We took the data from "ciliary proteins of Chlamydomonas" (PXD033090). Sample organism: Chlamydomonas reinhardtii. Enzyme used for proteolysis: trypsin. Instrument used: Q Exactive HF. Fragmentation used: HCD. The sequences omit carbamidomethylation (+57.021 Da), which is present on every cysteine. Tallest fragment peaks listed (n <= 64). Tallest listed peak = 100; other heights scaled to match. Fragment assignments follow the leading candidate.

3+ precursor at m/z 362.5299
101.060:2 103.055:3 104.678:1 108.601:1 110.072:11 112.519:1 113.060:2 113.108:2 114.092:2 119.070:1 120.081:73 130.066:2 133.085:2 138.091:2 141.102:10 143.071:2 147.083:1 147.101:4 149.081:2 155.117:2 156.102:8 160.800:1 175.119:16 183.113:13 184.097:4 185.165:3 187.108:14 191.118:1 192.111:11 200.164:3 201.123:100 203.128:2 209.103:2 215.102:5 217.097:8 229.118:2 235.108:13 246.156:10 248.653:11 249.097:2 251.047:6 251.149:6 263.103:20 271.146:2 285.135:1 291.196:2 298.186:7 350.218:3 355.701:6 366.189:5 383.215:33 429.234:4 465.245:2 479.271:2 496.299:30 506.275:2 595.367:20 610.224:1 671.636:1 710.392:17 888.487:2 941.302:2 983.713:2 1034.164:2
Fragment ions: 110.072 (immonium H); 120.081 (immonium F); 175.119 (y1); 187.108 (int DV-CO); 192.111 (y3 2+); 201.123 (a2); 209.103 (int HA); 215.102 (int DV); 229.118 (b2); 235.108 (int FD-CO); 246.156 (y2); 248.653 (y4 2+); 251.149 (int LH); 263.103 (int FD); 298.186 (y5 2+); 350.218 (int VLH); 355.701 (y6 2+); 366.189 (y3-NH3); 383.215 (y3); 429.234 (y7 2+); 465.245 (int DVLH); 479.271 (y4-NH3); 496.299 (y4); 595.367 (y5); 710.392 (y6)
Candidates:
* DLFDVLHAR: 99%
Mass error: +1.2 ppm | Backbone bonds with an ion: 7 of 8 | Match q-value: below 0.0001 | Source protein: Uncharacterized protein (CHLRE_14g612250v5, A0A2K3CXB9) | Position in protein: 172-180 | Species: Chlamydomonas reinhardtii | Observed mass: 1084.568 Da | Order not fixed by the main ion series: D1-L2